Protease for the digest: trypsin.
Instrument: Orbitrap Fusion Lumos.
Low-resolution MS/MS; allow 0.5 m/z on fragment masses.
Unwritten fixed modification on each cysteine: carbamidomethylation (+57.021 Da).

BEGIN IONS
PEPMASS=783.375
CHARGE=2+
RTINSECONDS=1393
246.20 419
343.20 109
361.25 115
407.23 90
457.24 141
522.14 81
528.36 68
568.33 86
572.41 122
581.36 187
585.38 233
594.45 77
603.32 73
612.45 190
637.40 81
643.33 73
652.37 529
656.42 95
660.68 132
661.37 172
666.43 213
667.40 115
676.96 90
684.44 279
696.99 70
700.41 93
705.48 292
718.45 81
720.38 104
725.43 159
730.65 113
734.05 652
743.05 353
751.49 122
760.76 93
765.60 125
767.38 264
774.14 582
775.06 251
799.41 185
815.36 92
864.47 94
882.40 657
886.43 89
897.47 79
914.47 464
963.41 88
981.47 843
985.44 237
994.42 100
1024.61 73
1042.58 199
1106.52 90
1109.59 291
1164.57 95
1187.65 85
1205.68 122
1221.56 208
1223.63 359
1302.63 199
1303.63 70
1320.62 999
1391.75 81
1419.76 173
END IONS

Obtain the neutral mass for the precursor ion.
M = (m/z − 1.00728) × 2 = 1564.735 Da.

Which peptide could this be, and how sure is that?
1) VGGENKVDDAGYDVK	99%

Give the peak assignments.
y2	246.20
b4	343.20
y3	361.25
b5	457.24
b6-NH3	568.33
y5	581.36
b6	585.38
b12-H2O²⁺	594.45
y11²⁺	612.45
y6	652.37
a7	656.42
b7-H2O	666.43
y12²⁺	676.96
b7	684.44
y13²⁺	705.48
y14²⁺	734.05
y7	767.38
parent-H2O²⁺	774.14
b8	799.41
y8	882.40
a9	886.43
b9-NH3	897.47
b9	914.47
y9	981.47
b10	985.44
b11-H2O	1024.61
b11	1042.58
y10	1109.59
b12-H2O	1187.65
b12	1205.68
y11	1223.63
b13-H2O	1302.63
b13	1320.62
b14	1419.76

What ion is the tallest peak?
m/z 1320.62 = b13; the first 13 residues (VGGENKVDDAGYD), charge 1+.

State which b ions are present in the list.
b4, b5, b6, b7, b8, b9, b10, b11, b12, b13 and b14.

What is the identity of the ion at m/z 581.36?
At m/z 581.36 the ion is y5, which denotes the last 5 residues (GYDVK), charge 1+.